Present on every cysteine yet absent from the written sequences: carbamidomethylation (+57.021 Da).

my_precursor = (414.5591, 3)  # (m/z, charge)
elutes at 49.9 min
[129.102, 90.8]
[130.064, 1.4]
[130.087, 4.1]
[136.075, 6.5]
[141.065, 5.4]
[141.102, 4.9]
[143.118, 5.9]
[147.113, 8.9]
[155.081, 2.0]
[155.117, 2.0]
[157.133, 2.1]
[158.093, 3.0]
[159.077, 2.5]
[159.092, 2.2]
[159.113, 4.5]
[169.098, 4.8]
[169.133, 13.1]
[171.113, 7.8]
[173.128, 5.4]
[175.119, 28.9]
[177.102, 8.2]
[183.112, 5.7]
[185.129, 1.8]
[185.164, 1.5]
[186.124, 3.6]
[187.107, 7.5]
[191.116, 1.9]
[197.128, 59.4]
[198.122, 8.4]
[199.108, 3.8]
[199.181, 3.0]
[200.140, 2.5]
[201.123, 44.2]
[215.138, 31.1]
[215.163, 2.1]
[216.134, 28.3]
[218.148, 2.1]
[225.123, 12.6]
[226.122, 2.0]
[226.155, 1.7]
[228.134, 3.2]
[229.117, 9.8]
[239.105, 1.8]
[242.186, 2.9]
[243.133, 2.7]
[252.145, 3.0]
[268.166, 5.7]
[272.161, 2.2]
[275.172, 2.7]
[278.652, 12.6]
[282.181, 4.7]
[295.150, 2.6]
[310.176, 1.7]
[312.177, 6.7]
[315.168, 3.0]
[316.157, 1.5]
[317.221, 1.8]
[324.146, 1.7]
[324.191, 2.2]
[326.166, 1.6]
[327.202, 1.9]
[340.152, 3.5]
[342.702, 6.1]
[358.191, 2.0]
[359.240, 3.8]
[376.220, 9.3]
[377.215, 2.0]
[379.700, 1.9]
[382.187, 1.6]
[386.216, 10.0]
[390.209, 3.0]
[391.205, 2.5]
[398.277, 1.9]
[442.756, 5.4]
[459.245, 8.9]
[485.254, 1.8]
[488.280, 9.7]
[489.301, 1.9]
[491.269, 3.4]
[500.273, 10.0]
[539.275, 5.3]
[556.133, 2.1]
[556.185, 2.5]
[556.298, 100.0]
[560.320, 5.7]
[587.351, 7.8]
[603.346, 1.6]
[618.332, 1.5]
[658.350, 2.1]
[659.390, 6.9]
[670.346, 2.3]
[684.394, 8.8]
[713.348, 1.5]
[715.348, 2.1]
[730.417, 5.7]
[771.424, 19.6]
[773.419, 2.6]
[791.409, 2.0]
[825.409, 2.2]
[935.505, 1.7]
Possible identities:
- ELDLSKPFHR 99%
Matched intensity: 36%
Cleavages seen: 8 of 9
Protein match: Lysine--tRNA ligase (lysS, Q1LPK6)
Protein positions: 322-331
Species: Cupriavidus metallidurans
Observed mass: 1240.655 Da
Stretches of unproven order: E1-L2
Annotated peaks: 158.093 [y1-NH3], 175.119 [y1], 215.138 [a2], 225.123 [b2-H2O], 243.133 [b2], 278.652 [y4++], 295.150 [y2-NH3], 312.177 [y2], 340.152 [b3-H2O], 342.702 [y5++], 377.215 [y6-H2O++], 382.187 [int. PFH], 386.216 [y6++], 442.756 [y7++], 459.245 [y3], 491.269 [y8-H2O++], 500.273 [y8++], 539.275 [y4-NH3], 556.298 [y4], 684.394 [y5], 771.424 [y6]

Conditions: The analysed material came from Cupriavidus metallidurans CH34. Sample conditions: medium: Tris-buffered mineral salt medium with sodium gluconate. Proteins were subjected to digestion with trypsin. How were the spectra acquired? On Orbitrap Exploris 480, using HCD.